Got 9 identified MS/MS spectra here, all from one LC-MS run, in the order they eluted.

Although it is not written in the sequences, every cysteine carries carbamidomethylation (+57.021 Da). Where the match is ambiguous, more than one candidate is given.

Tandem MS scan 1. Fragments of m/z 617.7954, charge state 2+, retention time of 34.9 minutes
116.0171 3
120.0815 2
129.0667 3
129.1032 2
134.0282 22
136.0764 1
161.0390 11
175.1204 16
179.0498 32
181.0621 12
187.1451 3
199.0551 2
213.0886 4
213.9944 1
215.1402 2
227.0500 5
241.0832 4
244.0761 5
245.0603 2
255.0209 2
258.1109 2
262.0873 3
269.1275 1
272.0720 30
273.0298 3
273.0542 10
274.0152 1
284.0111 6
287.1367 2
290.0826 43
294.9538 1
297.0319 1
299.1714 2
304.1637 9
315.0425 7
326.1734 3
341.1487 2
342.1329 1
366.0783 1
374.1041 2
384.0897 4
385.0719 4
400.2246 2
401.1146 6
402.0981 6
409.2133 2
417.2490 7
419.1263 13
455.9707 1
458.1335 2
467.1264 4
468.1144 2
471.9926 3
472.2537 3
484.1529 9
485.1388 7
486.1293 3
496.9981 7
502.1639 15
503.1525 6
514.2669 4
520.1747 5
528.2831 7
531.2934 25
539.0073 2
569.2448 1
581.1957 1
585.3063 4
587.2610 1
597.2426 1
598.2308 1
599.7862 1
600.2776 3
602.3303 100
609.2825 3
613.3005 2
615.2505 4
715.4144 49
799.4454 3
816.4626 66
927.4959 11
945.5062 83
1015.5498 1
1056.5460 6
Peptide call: CQ(+0.98)ETIANLER
Estimated probability: 0.99
Chemical formula: C49H83N15O20S
Error: +8.3 ppm
Species: Homo sapiens
Identified fragments: y1+ 175.12, TI-CO internal 187.15, TI internal 215.14, a2+ 262.09, b2-H2O+ 272.07, b2-NH3+ 273.05, y2-NH3+ 287.14, b2+ 290.08, IAN internal 299.17, y2+ 304.16, y3-NH3+ 400.22, b3-H2O+ 401.11, b3-NH3+ 402.10, y3+ 417.25, b3+ 419.13, b4-H2O+ 502.16, b4-NH3+ 503.15, y4-NH3+ 514.27, b4+ 520.17, y4+ 531.29, y5-NH3+ 585.31, y5+ 602.33, precursor-NH3++ 609.28, b5-H2O+ 615.25, y6+ 715.41, y7+ 816.46, y8-H2O+ 927.50, y8+ 945.51, y9-H2O+ 1056.55

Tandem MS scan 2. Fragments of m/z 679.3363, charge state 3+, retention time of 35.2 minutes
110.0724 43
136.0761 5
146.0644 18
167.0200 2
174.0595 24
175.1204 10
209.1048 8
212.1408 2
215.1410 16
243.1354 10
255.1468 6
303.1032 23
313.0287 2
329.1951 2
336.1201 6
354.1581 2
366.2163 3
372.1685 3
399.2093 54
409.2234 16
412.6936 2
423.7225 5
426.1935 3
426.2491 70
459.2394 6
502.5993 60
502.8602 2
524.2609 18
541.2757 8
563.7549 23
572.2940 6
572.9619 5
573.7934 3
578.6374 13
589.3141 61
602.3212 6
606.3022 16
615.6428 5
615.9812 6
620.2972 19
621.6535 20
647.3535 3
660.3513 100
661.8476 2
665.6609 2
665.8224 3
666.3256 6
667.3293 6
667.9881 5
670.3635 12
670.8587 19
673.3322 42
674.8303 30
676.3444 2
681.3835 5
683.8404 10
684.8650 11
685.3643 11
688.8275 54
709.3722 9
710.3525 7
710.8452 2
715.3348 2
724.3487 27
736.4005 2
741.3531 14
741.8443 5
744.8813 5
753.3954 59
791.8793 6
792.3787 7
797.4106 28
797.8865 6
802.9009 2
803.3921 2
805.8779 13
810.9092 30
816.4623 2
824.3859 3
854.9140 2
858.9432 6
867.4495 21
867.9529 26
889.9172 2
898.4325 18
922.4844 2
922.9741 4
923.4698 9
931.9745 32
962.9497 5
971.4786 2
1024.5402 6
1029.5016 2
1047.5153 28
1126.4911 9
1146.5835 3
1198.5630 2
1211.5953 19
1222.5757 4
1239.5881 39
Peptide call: (+42.01)-MELDHRTSGGLHAYPGPR
Estimated probability: 0.99
Chemical formula: C87H134N28O27S
Error: +8.7 ppm
Species: Homo sapiens
Identified fragments: imm. H 110.07, imm. Y 136.08, a1+ 146.06, b1+ 174.06, y1+ 175.12, HA internal 209.10, EL-CO internal 215.14, EL internal 243.14, y2-NH3+ 255.15, b2+ 303.10, y3+ 329.20, HAY internal 372.17, y7++ 399.21, y4-NH3+ 409.22, b6++ 412.69, y4+ 426.25, b10++ 563.75, y16+++ 578.64, y5+ 589.31, b11++ 620.30, y17+++ 621.65, y6+ 660.35, precursor-H2O+++ 673.33, y13++ 684.87, y13++ 13C 685.36, b12++ 688.83, b13-H2O++ 715.33, b13++ 724.35, y14-NH3++ 744.88, y14++ 753.40, y7+ 797.41, b14++ 805.88, y15++ 810.91, b6+ 824.39, y16-NH3++ 858.94, y16++ 867.45, y16++ 13C 867.95, y17-H2O++ 922.97, y17-H2O++ 13C 923.47, y17++ 931.97, y10+ 1024.54, a11+ 1211.60, b11+ 1239.59

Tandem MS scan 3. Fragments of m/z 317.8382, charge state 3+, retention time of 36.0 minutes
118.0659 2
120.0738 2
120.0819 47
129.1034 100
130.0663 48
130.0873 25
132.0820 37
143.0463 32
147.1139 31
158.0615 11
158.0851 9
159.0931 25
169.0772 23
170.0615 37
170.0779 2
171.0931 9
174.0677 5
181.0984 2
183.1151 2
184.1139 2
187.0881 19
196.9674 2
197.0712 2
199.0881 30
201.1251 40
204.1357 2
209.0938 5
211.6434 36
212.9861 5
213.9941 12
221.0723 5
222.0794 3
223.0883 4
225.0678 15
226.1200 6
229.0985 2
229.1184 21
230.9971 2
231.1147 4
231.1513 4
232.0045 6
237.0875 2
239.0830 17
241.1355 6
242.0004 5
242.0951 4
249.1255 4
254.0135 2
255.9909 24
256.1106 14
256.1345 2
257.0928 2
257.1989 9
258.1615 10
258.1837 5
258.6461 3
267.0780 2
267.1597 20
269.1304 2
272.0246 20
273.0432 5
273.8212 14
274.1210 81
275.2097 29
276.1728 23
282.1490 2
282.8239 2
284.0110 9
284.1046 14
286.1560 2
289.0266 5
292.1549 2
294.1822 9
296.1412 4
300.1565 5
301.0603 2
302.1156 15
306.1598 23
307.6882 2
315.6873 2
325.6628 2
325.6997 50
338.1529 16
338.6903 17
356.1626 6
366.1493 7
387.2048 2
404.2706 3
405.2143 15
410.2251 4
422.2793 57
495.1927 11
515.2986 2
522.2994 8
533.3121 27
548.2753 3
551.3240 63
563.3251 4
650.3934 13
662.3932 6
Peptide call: N(+0.98)WVEFKK
Estimated probability: 0.99
Chemical formula: C46H66N10O12
Error: +6.9 ppm
Species: Homo sapiens
Identified fragments: imm. F 120.08, y1-H2O+ 129.10, y1-NH3+ 130.09, y1+ 147.11, imm. W 159.09, y3++ 211.64, y2-H2O+ 257.20, y2-NH3+ 258.18, y4-H2O++ 267.16, a2+ 274.12, y2+ 275.21, b2-H2O+ 284.10, b2+ 302.12, y5++ 325.70, EFK-H2O internal 387.20, y3-H2O+ 404.27, EFK internal 405.21, y6-NH3++ 410.23, y3+ 422.28, y4-H2O+ 533.31, y4+ 551.32, y5+ 650.39

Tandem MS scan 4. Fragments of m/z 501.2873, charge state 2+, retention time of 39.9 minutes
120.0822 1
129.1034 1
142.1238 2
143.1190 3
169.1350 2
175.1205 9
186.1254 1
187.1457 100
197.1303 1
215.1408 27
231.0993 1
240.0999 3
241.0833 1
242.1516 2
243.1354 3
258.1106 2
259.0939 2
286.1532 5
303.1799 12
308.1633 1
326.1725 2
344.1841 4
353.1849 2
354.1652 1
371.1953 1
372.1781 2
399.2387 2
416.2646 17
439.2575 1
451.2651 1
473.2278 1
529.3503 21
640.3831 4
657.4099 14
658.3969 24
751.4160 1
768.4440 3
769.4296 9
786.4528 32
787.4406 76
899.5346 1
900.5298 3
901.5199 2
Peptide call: TLEQ(+0.98)LIQR
Estimated probability: 0.98
Chemical formula: C43H76N12O15
Error: +4.7 ppm
Species: Homo sapiens
Identified fragments: y1+ 175.12, a2+ 187.15, b2-H2O+ 197.13, b2+ 215.14, EQ(+0.98)-CO internal 231.10, EQ(+0.98)-H2O internal 241.08, IQ internal 242.15, LE internal 243.14, EQ(+0.98) internal 259.09, y2-NH3+ 286.15, y2+ 303.18, b3-H2O+ 326.17, b3+ 344.18, LEQ(+0.98) internal 372.18, y3-NH3+ 399.24, y3+ 416.26, b4+ 473.23, y4+ 529.35, y5+ 658.40, y6-H2O+ 769.43, y6+ 787.44, y7+ 900.53

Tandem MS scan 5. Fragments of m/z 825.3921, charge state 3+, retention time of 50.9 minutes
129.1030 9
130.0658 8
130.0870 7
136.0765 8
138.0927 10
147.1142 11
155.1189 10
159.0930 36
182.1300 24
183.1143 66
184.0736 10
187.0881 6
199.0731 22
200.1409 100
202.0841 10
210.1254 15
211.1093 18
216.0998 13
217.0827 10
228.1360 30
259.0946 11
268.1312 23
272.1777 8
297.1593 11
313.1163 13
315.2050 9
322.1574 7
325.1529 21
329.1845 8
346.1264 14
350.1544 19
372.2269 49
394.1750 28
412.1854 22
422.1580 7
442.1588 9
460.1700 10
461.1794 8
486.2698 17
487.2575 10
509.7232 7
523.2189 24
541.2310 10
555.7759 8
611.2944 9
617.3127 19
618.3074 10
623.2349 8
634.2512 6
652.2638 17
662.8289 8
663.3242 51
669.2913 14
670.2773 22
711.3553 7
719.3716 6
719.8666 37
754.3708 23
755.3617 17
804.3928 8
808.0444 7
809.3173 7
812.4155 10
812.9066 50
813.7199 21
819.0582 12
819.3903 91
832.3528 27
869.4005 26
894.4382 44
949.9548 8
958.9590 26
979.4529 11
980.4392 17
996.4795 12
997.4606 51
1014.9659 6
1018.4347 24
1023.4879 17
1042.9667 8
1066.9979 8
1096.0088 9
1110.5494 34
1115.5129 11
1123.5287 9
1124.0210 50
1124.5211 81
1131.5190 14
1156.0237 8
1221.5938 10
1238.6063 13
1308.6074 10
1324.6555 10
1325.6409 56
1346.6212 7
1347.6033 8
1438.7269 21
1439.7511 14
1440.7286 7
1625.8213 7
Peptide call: QVGGSEEYWLSQIQN(+0.98)HMNGPAK
Estimated probability: 0.85
Also possible: QVGGSEEYWLSQIQNHMN(+0.98)GPAK 0.10
The site of the modification is ambiguous.
Chemical formula: C107H160N30O36S
Error: +8.6 ppm
Species: Homo sapiens
Identified fragments, assuming the first: y1-H2O+ 129.10, y1-NH3+ 130.09, imm. Y 136.08, y1+ 147.11, imm. W 159.09, GGS-H2O internal 184.07, SE-H2O internal 199.07, a2+ 200.14, GGS internal 202.08, b2-H2O+ 210.13, b2-NH3+ 211.11, SQ internal 216.10, SE internal 217.08, b2+ 228.14, EE internal 259.09, b3-NH3+ 268.13, y3+ 315.21, YW-CO internal 322.16, b4-NH3+ 325.15, LSQ internal 329.18, SEE internal 346.13, YW internal 350.15, y4+ 372.23, b5-NH3+ 412.19, EEY internal 422.16, y5+ 486.27, b6-NH3+ 541.23, y10++ 555.78, y11-NH3++ 611.29, y6+ 617.31, y12++ 663.32, b7-H2O+ 669.29, b7-NH3+ 670.28, y13-NH3++ 711.36, y13++ 719.87, y7+ 754.37, y14-NH3++ 804.39, y14++ 812.91, precursor-H2O+++ 819.39, b8-H2O+ 832.35, y8+ 869.40, y15++ 894.44, y16-H2O++ 949.95, y16++ 958.96, y9-NH3+ 980.44, y9+ 997.46, y17-NH3++ 1014.97, b9-H2O+ 1018.43, y17++ 1023.49, b18-H2O++ 1042.97, y18++ 1067.00, y10+ 1110.55, y20-NH3++ 1115.51, y20++ 1124.02, y20++ 13C 1124.52, b10-H2O+ 1131.52, b21-NH3++ 1156.02, y11+ 1238.61, y12-NH3+ 1308.61, y12+ 1325.64, b12-H2O+ 1346.62, b12-NH3+ 1347.60, y13+ 1438.73

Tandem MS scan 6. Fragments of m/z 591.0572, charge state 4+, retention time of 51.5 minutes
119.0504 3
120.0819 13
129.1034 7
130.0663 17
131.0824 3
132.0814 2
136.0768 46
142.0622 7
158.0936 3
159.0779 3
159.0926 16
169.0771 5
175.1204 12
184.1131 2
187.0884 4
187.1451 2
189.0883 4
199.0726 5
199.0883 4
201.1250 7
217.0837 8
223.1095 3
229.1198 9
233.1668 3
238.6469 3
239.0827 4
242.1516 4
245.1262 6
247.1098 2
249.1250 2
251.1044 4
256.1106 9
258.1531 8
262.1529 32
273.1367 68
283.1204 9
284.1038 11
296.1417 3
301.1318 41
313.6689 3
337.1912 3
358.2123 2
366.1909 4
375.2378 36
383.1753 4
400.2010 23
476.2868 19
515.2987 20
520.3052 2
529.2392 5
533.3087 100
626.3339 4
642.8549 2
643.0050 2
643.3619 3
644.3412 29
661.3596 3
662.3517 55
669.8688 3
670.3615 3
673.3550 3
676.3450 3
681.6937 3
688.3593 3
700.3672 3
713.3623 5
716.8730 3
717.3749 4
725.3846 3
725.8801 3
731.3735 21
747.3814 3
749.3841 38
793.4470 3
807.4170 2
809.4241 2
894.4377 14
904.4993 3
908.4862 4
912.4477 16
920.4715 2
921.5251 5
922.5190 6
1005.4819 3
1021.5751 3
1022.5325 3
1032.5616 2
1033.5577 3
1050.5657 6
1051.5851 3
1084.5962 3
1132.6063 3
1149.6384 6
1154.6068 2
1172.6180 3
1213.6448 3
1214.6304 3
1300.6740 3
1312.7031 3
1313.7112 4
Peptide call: NWVEFKKEFLQYSEGTLSR
Estimated probability: 0.99
Chemical formula: C109H161N27O32
Error: +8.3 ppm
Species: Homo sapiens
Identified fragments: imm. F 120.08, GT-CO internal 131.08, imm. Y 136.08, y1-NH3+ 158.09, GT internal 159.08, imm. W 159.09, y1+ 175.12, SE-CO internal 189.09, SE-H2O internal 199.07, LS internal 201.13, SE internal 217.08, YS-CO internal 223.11, VE internal 229.12, y4++ 238.65, LQ internal 242.15, y2-NH3+ 245.13, YS internal 251.10, y5-H2O++ 258.15, y2+ 262.15, a2+ 273.14, b2-H2O+ 283.12, b2-NH3+ 284.10, b2+ 301.13, y3-NH3+ 358.21, y7-H2O++ 366.19, y3+ 375.24, b3-NH3+ 383.18, b3+ 400.20, y4+ 476.29, y5-H2O+ 515.30, b4+ 529.24, y5+ 533.31, y6-H2O+ 644.34, b10++ 661.36, y6+ 662.35, b11-NH3++ 716.87, b11-NH3++ 13C 717.37, b11++ 725.38, b11++ 13C 725.88, y7-H2O+ 731.37, y7+ 749.38, y8-H2O+ 894.44, y8+ 912.45, y17-NH3++ 1022.53, y11+ 1300.67

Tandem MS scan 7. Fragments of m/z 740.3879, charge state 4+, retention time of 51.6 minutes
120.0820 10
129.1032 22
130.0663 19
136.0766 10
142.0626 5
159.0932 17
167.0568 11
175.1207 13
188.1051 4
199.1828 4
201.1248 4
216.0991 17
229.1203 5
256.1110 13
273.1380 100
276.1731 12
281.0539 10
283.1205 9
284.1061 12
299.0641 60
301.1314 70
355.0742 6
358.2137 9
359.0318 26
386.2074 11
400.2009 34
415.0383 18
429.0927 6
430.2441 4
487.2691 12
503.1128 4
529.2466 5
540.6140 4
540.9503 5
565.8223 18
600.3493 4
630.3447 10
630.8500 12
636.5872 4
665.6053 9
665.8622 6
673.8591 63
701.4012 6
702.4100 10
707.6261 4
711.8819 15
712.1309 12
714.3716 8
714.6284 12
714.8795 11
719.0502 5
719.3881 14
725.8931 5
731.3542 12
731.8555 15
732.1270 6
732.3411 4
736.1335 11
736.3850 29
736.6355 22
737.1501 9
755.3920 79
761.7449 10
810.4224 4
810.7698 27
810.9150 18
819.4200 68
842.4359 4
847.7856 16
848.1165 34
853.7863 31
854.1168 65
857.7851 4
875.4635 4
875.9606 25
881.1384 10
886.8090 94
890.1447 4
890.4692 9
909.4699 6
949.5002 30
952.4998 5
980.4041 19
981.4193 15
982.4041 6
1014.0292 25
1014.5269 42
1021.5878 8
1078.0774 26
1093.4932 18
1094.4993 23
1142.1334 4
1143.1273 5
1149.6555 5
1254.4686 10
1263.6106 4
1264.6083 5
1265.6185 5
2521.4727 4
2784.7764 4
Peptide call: NWVEFKKEFLQYSEGTLSREAIQR
Estimated probability: 0.99
Chemical formula: C134H204N36O40
Error: +6.4 ppm
Species: Homo sapiens
Identified fragments: imm. F 120.08, imm. Y 136.08, imm. W 159.09, y1+ 175.12, LS internal 201.12, VE internal 229.12, a2+ 273.14, FK internal 276.17, b2-H2O+ 283.12, b2-NH3+ 284.11, b2+ 301.13, b3+ 400.20, y7++ 430.24, b4+ 529.25, y10++ 565.82, y11++ 630.34, y11++ 13C 630.85, y12++ 673.86, y23++++ 711.88, y23++++ 13C 712.13, y18+++ 719.05, precursor-NH3++++ 736.13, precursor-NH3++++ 13C 736.39, precursor-NH3++++ 13C2 736.64, y13++ 755.39, y19+++ 761.74, y14-H2O++ 810.42, y20+++ 810.77, y14-NH3++ 810.92, y14++ 819.42, y21+++ 853.79, y21+++ 13C 854.12, y15++ 875.96, y22+++ 886.81, y16++ 949.50, y17++ 1014.03, y17++ 13C 1014.53, y18++ 1078.08

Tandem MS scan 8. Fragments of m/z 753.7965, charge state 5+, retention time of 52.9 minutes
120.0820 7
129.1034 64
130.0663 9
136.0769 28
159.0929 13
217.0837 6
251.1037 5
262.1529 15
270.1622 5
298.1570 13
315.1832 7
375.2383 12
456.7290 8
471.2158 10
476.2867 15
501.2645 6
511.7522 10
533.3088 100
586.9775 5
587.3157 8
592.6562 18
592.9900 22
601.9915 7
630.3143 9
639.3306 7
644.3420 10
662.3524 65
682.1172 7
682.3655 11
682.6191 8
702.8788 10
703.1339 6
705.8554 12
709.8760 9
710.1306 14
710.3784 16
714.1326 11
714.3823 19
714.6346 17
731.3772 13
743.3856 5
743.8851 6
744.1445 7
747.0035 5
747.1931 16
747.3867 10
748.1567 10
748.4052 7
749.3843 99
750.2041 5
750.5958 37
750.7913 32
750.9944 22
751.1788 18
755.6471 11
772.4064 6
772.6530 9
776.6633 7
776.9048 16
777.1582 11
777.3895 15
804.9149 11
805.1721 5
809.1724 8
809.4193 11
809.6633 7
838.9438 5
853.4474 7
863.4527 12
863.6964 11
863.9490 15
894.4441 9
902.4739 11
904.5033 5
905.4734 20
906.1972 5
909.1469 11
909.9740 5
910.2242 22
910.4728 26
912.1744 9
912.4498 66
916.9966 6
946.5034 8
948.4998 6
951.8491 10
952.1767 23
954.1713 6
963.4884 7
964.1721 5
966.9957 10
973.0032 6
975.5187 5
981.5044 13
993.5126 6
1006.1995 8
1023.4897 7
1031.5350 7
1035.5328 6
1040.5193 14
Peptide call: KWWEFKQGSVKNWVEFKKEFLQYSEGTLSR
Estimated probability: 0.99
Chemical formula: C178H258N44O47
Error: +8.2 ppm
Species: Homo sapiens
Identified fragments: imm. F 120.08, imm. Y 136.08, imm. W 159.09, SE internal 217.08, YS internal 251.10, y2+ 262.15, b2-NH3+ 298.16, b2+ 315.18, y3+ 375.24, y8++ 456.73, y4+ 476.29, b3+ 501.26, y9-H2O++ 511.75, y5+ 533.31, b14+++ 601.99, b4+ 630.31, y6-H2O+ 644.34, y6+ 662.35, b11++ 702.88, y7-H2O+ 731.38, y7+ 749.38, precursor-H2O^5 750.20, b5+ 777.39, y21+++ 863.45, y8-H2O+ 894.44, b14++ 902.47, b6+ 905.47, b21+++ 909.15, y8+ 912.45, y15++ 917.00, b22+++ 951.85, b22+++ 13C 952.18, y24+++ 954.17, b15++ 967.00, y16-NH3++ 973.00, y16++ 981.50, b23+++ 1006.20, y9-NH3+ 1023.49, b16-H2O++ 1031.54, y9+ 1040.52

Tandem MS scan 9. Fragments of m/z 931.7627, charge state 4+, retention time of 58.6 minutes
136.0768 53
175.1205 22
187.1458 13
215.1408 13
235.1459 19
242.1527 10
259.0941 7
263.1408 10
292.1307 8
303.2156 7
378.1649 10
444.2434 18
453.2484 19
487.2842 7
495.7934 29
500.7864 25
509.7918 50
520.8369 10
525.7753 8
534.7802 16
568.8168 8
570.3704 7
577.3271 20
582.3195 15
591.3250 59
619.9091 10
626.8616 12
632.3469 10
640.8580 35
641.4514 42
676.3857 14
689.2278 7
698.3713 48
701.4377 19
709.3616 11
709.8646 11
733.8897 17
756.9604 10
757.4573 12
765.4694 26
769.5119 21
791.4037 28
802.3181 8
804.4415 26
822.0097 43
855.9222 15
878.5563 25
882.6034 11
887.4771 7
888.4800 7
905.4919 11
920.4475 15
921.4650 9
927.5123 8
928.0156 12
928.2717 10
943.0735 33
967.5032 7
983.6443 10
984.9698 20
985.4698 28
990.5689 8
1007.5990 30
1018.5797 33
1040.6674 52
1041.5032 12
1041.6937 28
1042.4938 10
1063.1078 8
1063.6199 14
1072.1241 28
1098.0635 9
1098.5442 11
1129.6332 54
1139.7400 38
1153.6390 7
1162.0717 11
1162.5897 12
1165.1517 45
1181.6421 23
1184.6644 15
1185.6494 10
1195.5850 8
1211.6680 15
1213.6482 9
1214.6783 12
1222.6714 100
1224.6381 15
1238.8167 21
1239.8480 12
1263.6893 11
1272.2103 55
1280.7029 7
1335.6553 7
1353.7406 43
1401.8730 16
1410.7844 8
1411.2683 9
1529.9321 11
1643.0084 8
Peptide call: KRDLYQTLYVDADEEEIIQYVVGTLQPKLKR
Estimated probability: 0.99
Chemical formula: C168H271N43O52
Error: +9.0 ppm
Species: Homo sapiens
Identified fragments: imm. Y 136.08, y1+ 175.12, TL-CO internal 187.15, TL internal 215.14, YV-CO internal 235.15, IQ internal 242.15, EE internal 259.09, YV internal 263.14, YQ internal 292.13, y2+ 303.22, b7-H2O++ 444.24, b7++ 453.25, b8-H2O++ 500.79, b8++ 509.79, y9++ 520.84, y10++ 570.37, b9-H2O++ 582.32, b9++ 591.33, y11++ 619.91, b10-NH3++ 632.35, b10++ 640.86, y5+ 641.45, b5+ 676.39, b11++ 698.37, y12++ 701.44, b12++ 733.89, y13-NH3++ 756.96, y13-NH3++ 13C 757.46, y13++ 765.47, y6+ 769.51, b13++ 791.40, b6+ 804.44, y14++ 822.01, b14++ 855.92, y15++ 878.56, y7+ 882.60, b7-H2O+ 887.48, b7-H2O+ 13C 888.48, b7+ 905.49, b15++ 920.45, precursor-NH3++++ 927.51, y16++ 943.07, y8+ 983.64, b16++ 984.97, b16++ 13C 985.47, y17++ 1007.60, b8+ 1018.58, y9+ 1040.67, b17++ 1041.50, y18-H2O++ 1063.11, y18-NH3++ 1063.62, y18++ 1072.12, b18++ 1098.06, y19++ 1129.63, y10+ 1139.74, a9+ 1153.64, b19++ 1162.07, y20++ 1165.15, b9+ 1181.64, y21-H2O++ 1213.65, y21++ 1222.67, y11+ 1238.82, b10-NH3+ 1263.69, y22++ 1272.21, b10+ 1280.70, y23++ 1353.74, y12+ 1401.87, y13+ 1529.93, y14+ 1643.01

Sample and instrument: This sample is of Homo sapiens origin. The peptides come from proteins digested with trypsin. Method used for fragmentation: HCD.